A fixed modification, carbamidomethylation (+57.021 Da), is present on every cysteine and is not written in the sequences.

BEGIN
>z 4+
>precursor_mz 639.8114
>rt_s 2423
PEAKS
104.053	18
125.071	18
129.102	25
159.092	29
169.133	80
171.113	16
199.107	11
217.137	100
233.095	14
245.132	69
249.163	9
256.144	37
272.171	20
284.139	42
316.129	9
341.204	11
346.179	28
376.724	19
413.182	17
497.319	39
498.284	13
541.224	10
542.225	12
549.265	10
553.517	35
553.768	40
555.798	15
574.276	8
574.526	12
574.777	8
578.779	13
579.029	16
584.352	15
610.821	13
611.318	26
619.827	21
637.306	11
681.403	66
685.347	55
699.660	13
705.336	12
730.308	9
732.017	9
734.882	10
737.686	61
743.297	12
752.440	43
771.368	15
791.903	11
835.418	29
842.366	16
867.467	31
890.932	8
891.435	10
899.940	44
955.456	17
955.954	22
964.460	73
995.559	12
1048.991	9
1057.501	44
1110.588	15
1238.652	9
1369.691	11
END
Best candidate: LMTPWEESNVMQDKDAPSPKPR
How sure: secure
Next best: none in contention
Mods: none
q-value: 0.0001
Observed mass: 2555.216 Da
Residues the ladder does not order: L1-M2, P19-K20, P21-R22
Fragment matches:
a2: 217.137
y17 2+: 964.460
b2: 245.132
y6: 681.403
y19 3+: 737.686
y12 2+: 685.347
y16 2+: 899.940
y18 2+: 1057.501
y7: 752.440
int(PW): 284.139
y19 4+ isotope: 553.768
y4: 497.319
int(PW-CO): 256.144
y19 4+: 553.517
y8: 867.467
imm(W): 159.092
y15 2+: 835.418
b3: 346.179
y11-NH3 2+: 611.318
y17-NH3 2+: 955.954
y11 2+: 619.827
y2: 272.171
y7 2+: 376.724
imm(M): 104.053
y17-H2O 2+: 955.456
int(PWE): 413.182
y20 4+ isotope: 579.029
int(TP-CO): 171.113
y10: 1110.588
y20 3+: 771.368
y10 2+: 555.798
y5: 584.352
int(MT): 233.095
y11-H2O 2+: 610.821
y9 2+: 498.284
y20 4+: 578.779
y9: 995.559
int(PWEESN): 743.297
int(PWEE): 542.225
y18 3+: 705.336
y6 2+: 341.204
y14 2+: 791.903
y12: 1369.691
int(TP): 199.107
y13 2+: 734.882
y16-NH3 2+: 891.435
y18-NH3 2+: 1048.991
y11: 1238.652
y4 2+: 249.163
int(WE): 316.129
y16-H2O 2+: 890.932

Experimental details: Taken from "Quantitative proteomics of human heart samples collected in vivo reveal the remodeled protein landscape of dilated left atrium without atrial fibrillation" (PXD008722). Organism(s): Homo sapiens. Experimental condition: material: right atrium biopsy; clinical group: mitral valve regurgitation; fraction: 4. Digestion: trypsin. The peptide ions were fragmented by HCD; the mass spectrometer was Q Exactive.